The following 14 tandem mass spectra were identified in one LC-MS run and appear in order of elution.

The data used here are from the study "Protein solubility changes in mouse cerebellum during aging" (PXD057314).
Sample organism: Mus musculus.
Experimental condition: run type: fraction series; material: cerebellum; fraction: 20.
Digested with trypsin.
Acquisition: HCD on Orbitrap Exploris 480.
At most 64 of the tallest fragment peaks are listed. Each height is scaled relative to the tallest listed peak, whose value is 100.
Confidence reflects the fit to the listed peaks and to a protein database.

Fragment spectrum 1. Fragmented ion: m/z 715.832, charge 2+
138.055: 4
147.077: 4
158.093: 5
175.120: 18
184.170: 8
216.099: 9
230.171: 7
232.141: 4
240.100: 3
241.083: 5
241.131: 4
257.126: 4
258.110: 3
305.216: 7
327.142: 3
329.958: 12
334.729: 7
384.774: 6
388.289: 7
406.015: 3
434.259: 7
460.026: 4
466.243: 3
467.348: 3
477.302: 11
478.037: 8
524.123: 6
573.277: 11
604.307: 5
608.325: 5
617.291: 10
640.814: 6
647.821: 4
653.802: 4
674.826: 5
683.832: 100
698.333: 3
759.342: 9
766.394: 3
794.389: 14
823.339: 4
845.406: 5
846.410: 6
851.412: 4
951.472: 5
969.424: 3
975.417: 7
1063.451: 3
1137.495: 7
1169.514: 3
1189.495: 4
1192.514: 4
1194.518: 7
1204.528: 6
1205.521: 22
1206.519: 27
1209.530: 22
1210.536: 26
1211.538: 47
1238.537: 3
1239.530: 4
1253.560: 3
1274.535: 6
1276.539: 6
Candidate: (+304.21)-SSEGEGGNSM(+15.99)R - fairly high, 90%
Matched intensity: 33%
Protein match: 55 kDa erythrocyte membrane protein (Mpp1, P70290)
Residues: 5-15
Precursor neutral mass: 1429.649 Da
Peak annotations: y1-NH3 158.093 | y1 175.120 | cleaved tag 305.216 | y6-CH4SO 573.277 | b3 608.325 | p-CH4SO^2 683.832 | y8-CH4SO 759.342 | a5 766.394 | b5 794.389 | y8 823.339 | b6 851.412 | y10-CH4SO 975.417 | b10-H2O 1238.537

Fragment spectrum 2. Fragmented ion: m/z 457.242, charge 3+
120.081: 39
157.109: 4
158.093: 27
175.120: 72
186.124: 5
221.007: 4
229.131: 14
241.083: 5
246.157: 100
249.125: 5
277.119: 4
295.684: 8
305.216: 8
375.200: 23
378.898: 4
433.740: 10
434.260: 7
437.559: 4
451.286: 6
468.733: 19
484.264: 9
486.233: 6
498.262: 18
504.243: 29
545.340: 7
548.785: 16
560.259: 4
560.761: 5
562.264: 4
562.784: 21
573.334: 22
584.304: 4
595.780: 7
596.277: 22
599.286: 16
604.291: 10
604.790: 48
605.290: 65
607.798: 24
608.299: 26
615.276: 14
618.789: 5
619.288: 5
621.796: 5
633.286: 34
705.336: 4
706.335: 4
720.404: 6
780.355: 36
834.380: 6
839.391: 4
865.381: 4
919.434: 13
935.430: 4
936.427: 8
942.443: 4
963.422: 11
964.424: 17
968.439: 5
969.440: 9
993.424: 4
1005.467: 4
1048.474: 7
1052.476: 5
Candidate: (+304.21)-ERFEEEAR - high, 99%
Matched intensity: 57%
Protein match: Neurofilament medium polypeptide (Nefm, P08553)
Residues: 185-192
Precursor neutral mass: 1368.704 Da
Peak annotations: imm. F 120.081 | y1-H2O 157.109 | y1-NH3 158.093 | y1 175.120 | y2-NH3 229.131 | y2 246.157 | int FE-CO 249.125 | int FE 277.119 | b2^2 295.684 | cleaved tag 305.216 | y3 375.200 | b4^2 433.740 | b1 434.260 | y7^2 468.733 | y4-H2O 486.233 | b5^2 498.262 | y4 504.243 | int RFEE 562.264 | b6^2 562.784 | b2-NH3 573.334 | y5-H2O 615.276 | y5 633.286 | b3-NH3 720.404 | y6 780.355 | y7-NH3 919.434

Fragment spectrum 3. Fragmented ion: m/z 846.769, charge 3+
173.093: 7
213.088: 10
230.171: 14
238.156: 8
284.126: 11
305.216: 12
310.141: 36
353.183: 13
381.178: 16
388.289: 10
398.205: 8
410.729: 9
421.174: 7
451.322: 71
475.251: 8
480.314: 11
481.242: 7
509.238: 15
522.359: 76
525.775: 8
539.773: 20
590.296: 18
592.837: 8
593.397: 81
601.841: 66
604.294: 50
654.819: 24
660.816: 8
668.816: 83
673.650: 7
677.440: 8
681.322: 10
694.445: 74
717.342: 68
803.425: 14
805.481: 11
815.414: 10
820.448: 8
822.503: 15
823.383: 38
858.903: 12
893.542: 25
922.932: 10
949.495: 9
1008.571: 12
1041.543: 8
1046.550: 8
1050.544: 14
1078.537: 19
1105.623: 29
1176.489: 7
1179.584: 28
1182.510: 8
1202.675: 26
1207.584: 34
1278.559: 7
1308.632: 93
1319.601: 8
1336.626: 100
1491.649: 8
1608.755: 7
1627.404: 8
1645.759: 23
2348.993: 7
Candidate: (+304.21)-RTEEEEEEPPDAQTAAK(+304.21) - high, 99%
Matched intensity: 84%
Protein match: Regulator of G-protein signaling 10 (Rgs10, Q9CQE5)
Residues: 157-173
Precursor neutral mass: 2537.285 Da
Peak annotations: int TA 173.093 | int PD 213.088 | int PDA 284.126 | cleaved tag 305.216 | int PPD 310.141 | int PPDA 381.178 | b4^2 410.729 | y1 451.322 | b5^2 475.251 | int PPDAQ 509.238 | y2 522.359 | b6^2 539.773 | y9-H2O^2 592.837 | y3 593.397 | y9^2 601.841 | b7^2 604.294 | b8^2 668.816 | y4 694.445 | b9^2 717.342 | b4-NH3 803.425 | y5-NH3 805.481 | b4 820.448 | y5 822.503 | b11^2 823.383 | b12^2 858.903 | y6 893.542 | b13^2 922.932 | b5 949.495 | y7 1008.571 | a6 1050.544 | b6 1078.537 | y8 1105.623 | a7 1179.584 | y9 1202.675 | b7 1207.584 | a8 1308.632 | b8-NH3 1319.601 | b8 1336.626 | b11 1645.759

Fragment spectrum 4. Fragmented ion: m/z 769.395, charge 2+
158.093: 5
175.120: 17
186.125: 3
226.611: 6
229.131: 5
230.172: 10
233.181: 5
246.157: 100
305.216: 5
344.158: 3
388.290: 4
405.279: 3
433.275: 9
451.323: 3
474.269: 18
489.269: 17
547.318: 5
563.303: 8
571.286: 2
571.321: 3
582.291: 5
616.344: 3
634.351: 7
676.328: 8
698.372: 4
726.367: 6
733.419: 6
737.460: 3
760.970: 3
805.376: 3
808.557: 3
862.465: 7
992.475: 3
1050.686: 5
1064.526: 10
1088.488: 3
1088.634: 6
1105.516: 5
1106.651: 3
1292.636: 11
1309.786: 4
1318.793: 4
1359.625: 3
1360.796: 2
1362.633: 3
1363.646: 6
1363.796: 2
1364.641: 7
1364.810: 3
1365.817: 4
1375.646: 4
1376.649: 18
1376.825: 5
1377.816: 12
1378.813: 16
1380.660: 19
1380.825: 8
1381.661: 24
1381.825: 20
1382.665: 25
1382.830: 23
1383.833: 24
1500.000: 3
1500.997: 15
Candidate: (+304.21)-QNSVESDLDAR - high, 99%
Matched intensity: 40%
Protein match: Bromodomain PHD finger transcription factor (Bptf, A2A654)
Residues: 1310-1320
Precursor neutral mass: 1536.775 Da
Peak annotations: y1-NH3 158.093 | y1 175.120 | y2-NH3 229.131 | y2 246.157 | cleaved tag 305.216 | y3-NH3 344.158 | a1 405.279 | b1 433.275 | y4 474.269 | b2 547.318 | y5-H2O 571.286 | b3-H2O 616.344 | b3 634.351 | y6 676.328 | b4 733.419 | y7 805.376 | b5 862.465 | b7 1064.526 | y10-NH3 1088.488 | y10 1105.516 | b9 1292.636

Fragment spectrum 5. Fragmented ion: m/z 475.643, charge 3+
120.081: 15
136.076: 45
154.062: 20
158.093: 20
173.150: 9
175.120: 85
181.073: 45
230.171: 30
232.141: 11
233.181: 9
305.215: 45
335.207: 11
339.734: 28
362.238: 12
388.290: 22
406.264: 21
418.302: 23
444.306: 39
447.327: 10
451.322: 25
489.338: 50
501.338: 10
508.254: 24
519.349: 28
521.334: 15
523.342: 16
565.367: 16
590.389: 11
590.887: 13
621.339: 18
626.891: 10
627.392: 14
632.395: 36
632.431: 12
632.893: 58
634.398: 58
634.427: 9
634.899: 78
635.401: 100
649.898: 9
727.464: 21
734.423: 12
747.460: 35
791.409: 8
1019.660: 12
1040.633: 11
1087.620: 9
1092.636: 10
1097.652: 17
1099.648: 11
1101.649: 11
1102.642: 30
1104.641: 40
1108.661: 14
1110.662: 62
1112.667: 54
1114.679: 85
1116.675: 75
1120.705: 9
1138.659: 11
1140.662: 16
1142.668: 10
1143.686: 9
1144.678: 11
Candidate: (+304.21)-TLIDK(+304.21)AR - fairly high, 95%
Matched intensity: 19%
Protein match: Proteasome subunit alpha type-5 (Psma5, Q9Z2U1)
Residues: 87-93
Precursor neutral mass: 1423.907 Da
Peak annotations: y1-NH3 158.093 | y1 175.120 | cleaved tag 305.215 | y3^2 339.734 | b1 406.264 | b2-H2O 501.338 | b2 519.349 | b5^2 590.389 | b5^2 13C 590.887 | b3 632.431 | b4 747.460 | y6 1019.660

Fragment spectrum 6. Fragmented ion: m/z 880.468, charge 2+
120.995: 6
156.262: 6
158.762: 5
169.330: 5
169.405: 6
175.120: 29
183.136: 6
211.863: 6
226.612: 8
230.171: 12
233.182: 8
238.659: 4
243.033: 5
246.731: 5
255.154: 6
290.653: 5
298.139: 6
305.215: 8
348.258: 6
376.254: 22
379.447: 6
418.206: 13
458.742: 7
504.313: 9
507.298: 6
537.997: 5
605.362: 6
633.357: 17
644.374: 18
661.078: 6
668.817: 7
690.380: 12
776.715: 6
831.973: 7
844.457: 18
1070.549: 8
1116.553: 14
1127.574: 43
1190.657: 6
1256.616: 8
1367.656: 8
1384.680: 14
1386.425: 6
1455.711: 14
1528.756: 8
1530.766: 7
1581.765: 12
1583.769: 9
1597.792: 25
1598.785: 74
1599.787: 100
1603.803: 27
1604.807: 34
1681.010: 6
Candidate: (+304.21)-AQEGPEAEIIGGER - high, 99%
Matched intensity: 35%
Protein match: Nucleolar pre-ribosomal-associated protein 1 (Urb1, Q571H0)
Residues: 622-635
Precursor neutral mass: 1758.921 Da
Peak annotations: y1 175.120 | int PEA 298.139 | cleaved tag 305.215 | a1 348.258 | b1 376.254 | y4 418.206 | b2 504.313 | a3 605.362 | b3 633.357 | y6 644.374 | b4 690.380 | y8 844.457 | y10 1070.549 | b8 1116.553 | y11 1127.574 | y12 1256.616 | y13-NH3 1367.656 | y13 1384.680

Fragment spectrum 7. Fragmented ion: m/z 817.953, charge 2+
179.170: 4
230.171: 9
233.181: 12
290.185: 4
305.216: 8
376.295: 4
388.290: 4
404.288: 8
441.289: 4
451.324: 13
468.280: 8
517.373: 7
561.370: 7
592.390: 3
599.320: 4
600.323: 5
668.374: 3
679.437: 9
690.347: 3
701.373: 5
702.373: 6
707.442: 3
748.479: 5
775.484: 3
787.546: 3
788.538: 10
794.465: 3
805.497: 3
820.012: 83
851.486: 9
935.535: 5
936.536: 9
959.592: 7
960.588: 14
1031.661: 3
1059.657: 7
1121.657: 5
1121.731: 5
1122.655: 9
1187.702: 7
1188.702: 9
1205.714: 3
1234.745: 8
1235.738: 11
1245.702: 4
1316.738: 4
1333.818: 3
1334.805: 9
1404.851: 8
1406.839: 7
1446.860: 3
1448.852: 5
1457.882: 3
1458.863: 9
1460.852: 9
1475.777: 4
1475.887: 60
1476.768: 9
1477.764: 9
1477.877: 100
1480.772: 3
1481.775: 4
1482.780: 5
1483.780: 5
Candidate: (+304.21)-YMTPMQQK(+304.21) - fairly high, 90%
Matched intensity: 8%
Protein match: Protein polybromo-1 (Pbrm1, Q8BSQ9)
Residues: 654-661
Precursor neutral mass: 1633.891 Da
Peak annotations: cleaved tag 305.216 | y1 451.324 | b1 468.280 | y2-H2O 561.370 | b2 599.320 | y3 707.442 | y5 935.535

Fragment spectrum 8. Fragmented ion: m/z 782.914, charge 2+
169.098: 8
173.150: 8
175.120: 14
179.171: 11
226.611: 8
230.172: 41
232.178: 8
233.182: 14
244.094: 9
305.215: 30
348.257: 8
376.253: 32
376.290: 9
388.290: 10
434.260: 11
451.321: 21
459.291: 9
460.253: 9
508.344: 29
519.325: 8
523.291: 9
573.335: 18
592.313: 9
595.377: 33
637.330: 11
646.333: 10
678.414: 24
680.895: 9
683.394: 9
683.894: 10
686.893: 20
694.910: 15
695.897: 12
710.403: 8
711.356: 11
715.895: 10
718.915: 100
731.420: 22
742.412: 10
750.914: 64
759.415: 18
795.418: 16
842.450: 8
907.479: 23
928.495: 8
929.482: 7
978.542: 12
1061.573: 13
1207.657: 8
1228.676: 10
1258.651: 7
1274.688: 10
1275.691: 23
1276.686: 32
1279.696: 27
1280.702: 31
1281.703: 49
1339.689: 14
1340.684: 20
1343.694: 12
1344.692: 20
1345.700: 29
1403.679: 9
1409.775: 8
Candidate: (+304.21)-AM(+15.99)NWM(+15.99)SGK(+304.21) - fairly high, 90%
Matched intensity: 30%
Protein match: ATP-dependent 6-phosphofructokinase, muscle type (Pfkm, P47857)
Residues: 683-690
Precursor neutral mass: 1563.813 Da
Peak annotations: cleaved tag 305.215 | a1 348.257 | b1 376.253 | y1 451.321 | b2-CH4SO 459.291 | y2 508.344 | b2 523.291 | b3-CH4SO 573.335 | y3 595.377 | b3 637.330 | y4-CH4SO 678.414 | y4 742.412 | p-CH4SO^2 750.914 | b4-CH4SO 759.415 | y5 928.495 | y6-CH4SO 978.542

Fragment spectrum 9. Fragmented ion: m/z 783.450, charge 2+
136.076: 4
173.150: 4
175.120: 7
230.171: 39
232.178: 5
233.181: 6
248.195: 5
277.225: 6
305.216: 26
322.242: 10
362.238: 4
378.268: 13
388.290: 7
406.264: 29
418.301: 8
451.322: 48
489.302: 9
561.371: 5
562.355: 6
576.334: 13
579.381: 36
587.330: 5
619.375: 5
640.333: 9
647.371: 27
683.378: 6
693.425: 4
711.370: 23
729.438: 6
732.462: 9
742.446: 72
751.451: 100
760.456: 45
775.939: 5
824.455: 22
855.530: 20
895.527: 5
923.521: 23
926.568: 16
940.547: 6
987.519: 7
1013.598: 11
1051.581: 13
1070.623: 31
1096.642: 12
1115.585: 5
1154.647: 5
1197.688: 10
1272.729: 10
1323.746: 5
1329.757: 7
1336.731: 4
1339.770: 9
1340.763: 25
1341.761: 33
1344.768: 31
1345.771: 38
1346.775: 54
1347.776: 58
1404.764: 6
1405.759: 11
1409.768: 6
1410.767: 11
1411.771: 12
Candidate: (+304.21)-TM(+15.99)SAIYQK(+304.21) - high, 99%
Matched intensity: 54%
Precursor neutral mass: 1564.885 Da
Peak annotations: imm. Y 136.076 | cleaved tag 305.216 | a1 378.268 | b1 406.264 | y1 451.322 | b2-CH4SO 489.302 | y2-H2O 561.371 | y2-NH3 562.355 | b3-CH4SO 576.334 | y2 579.381 | b3 640.333 | b4-CH4SO 647.371 | a4 683.378 | b4 711.370 | y3 742.446 | p-CH4SO^2 751.451 | b5-CH4SO 760.456 | b5 824.455 | y4 855.530 | b6-CH4SO 923.521 | y5 926.568 | b6 987.519 | y6 1013.598 | b7-CH4SO 1051.581 | y7-CH4SO 1096.642 | b7 1115.585

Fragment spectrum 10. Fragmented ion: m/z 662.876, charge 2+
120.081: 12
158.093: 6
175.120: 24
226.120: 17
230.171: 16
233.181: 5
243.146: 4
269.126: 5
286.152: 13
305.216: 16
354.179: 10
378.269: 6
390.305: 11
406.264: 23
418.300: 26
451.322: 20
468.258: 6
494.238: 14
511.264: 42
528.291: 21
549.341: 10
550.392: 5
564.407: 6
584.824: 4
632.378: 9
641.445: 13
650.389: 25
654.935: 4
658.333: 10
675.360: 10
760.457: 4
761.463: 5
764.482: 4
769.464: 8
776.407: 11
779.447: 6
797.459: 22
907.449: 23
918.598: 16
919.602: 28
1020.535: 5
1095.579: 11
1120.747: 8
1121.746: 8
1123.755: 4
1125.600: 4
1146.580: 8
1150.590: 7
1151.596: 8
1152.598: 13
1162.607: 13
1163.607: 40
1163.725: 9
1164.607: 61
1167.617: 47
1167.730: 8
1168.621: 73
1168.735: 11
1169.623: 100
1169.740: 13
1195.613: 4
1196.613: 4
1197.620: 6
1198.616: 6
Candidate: (+304.21)-IMTFPQQR - high, 99%
Matched intensity: 32%
Protein match: sn-1-specific diacylglycerol lipase ABHD11 (Abhd11, Q8K4F5)
Residues: 238-245
Precursor neutral mass: 1323.737 Da
Peak annotations: imm. F 120.081 | y1-NH3 158.093 | y1 175.120 | y2-NH3 286.152 | cleaved tag 305.216 | int PQQ 354.179 | a1 390.305 | b1 418.300 | y4-NH3 511.264 | y4 528.291 | b2 549.341 | b3-H2O 632.378 | b3 650.389 | y5-NH3 658.333 | y5 675.360 | a4 769.464 | y6 776.407 | b4-H2O 779.447 | b4 797.459 | y7 907.449

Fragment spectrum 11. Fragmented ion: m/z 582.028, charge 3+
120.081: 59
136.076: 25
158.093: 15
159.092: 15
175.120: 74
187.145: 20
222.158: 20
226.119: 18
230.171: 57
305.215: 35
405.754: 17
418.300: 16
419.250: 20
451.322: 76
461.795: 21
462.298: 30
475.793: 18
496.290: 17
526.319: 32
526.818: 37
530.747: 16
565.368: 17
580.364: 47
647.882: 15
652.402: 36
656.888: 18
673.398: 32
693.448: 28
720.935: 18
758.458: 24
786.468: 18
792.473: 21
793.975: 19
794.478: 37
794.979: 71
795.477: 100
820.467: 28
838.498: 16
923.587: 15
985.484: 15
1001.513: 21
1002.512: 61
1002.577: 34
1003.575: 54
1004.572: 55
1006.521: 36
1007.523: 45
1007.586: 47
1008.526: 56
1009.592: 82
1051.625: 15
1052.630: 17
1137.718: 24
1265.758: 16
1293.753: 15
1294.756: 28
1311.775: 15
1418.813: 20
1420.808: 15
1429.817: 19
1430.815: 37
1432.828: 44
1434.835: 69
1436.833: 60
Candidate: (+304.21)-RQTFITLEK(+304.21) - high, 98%
Matched intensity: 23%
Protein match: Telomere-associated protein RIF1 (Rif1, Q6PR54)
Residues: 1213-1221
Precursor neutral mass: 1743.062 Da
Peak annotations: imm. F 120.081 | cleaved tag 305.215 | b4^2 419.250 | y1 451.322 | b5^2 475.793 | b6^2 526.319 | b6^2 13C 526.818 | y2 580.364 | b3-NH3 673.398 | y3 693.448 | b4-NH3 820.467 | b6 1051.625 | b6 13C 1052.630 | y8-H2O 1265.758 | b8 1293.753

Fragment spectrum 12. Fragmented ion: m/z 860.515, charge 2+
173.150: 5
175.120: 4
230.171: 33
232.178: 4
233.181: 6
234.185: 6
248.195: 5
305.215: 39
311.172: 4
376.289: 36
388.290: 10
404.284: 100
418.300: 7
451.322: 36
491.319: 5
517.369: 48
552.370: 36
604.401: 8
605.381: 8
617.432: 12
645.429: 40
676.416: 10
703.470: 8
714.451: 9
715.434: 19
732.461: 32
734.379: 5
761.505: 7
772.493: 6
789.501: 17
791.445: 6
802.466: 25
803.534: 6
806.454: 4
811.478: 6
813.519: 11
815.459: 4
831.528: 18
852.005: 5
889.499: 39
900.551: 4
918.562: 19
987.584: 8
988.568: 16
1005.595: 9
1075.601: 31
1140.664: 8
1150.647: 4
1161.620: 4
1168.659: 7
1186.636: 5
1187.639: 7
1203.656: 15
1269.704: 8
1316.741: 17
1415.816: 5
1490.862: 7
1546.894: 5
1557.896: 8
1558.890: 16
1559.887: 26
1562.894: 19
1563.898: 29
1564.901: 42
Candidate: (+304.21)-VIQSVSSYTK(+304.21) - high, 99%
Matched intensity: 66%
Protein match: Auxilin (Dnajc6, Q80TZ3)
Residues: 77-86
Precursor neutral mass: 1719.015 Da
Peak annotations: cleaved tag 305.215 | a1 376.289 | b1 404.284 | y1 451.322 | b2 517.369 | y2 552.370 | a3 617.432 | b3 645.429 | b4-H2O 714.451 | y3 715.434 | b4 732.461 | y4 802.466 | a5 803.534 | b5-H2O 813.519 | b5 831.528 | p-NH3^2 852.005 | y5 889.499 | b6-H2O 900.551 | b6 918.562 | b7-H2O 987.584 | y6 988.568 | b7 1005.595 | y7 1075.601 | a8 1140.664 | b8-H2O 1150.647 | b8 1168.659 | y8-NH3 1186.636 | y8-NH3 13C 1187.639 | y8 1203.656 | b9 1269.704 | y9 1316.741

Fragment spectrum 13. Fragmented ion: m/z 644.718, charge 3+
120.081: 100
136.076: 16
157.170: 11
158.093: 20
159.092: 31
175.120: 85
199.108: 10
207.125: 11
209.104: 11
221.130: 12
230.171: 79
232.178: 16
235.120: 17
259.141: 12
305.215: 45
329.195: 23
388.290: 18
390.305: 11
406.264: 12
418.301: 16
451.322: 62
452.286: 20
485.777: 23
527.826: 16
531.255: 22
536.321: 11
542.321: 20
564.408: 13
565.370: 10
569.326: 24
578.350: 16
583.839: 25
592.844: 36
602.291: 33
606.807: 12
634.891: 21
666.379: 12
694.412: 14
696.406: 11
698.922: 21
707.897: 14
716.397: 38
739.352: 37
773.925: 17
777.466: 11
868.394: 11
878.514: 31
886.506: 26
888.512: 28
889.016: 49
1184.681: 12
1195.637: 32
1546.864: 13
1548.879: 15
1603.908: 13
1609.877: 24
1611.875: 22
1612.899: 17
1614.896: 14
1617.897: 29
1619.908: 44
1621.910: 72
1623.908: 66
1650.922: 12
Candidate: (+304.21)-K(+304.21)TSETIQFLTR - fairly high, 90%
Matched intensity: 26%
Protein match: EEF1A lysine methyltransferase 1 (Eef1akmt1, Q9CY45)
Residues: 152-162
Precursor neutral mass: 1931.132 Da
Peak annotations: imm. F 120.081 | y1-NH3 158.093 | y1 175.120 | y2-NH3 259.141 | cleaved tag 305.215 | b4^2 527.826 | y4 536.321 | b5^2 578.350 | b6^2 634.891 | b7^2 698.922 | y6 777.466 | y7 878.514 | y10 1195.637

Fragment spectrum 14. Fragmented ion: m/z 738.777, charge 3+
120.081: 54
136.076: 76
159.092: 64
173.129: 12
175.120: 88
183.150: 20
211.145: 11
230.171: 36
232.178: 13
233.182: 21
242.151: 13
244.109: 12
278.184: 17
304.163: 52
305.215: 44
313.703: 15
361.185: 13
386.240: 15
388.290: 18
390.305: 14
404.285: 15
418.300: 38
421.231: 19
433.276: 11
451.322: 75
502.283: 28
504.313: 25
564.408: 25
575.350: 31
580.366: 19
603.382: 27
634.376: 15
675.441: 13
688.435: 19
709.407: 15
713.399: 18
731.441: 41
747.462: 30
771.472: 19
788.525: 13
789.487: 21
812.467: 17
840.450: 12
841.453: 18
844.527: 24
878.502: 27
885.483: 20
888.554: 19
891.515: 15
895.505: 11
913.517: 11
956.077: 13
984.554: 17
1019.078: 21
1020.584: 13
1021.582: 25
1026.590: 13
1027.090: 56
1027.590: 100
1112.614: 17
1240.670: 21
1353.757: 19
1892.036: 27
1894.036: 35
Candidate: (+304.21)-QAVQILQQVTVRLEER - fairly high, 90%
Matched intensity: 26%
Protein match: Endophilin-A1 (Sh3gl2, Q62420)
Residues: 228-243
Precursor neutral mass: 2213.309 Da
Peak annotations: y1 175.120 | y2 304.163 | cleaved tag 305.215 | b1 433.276 | b2 504.313 | b3 603.382 | b4 731.441 | b5 844.527 | y7-NH3 885.483 | y15^2 891.515 | b14^2 956.077 | y8-NH3 984.554 | y9-NH3 1112.614 | y10-NH3 1240.670 | y11-NH3 1353.757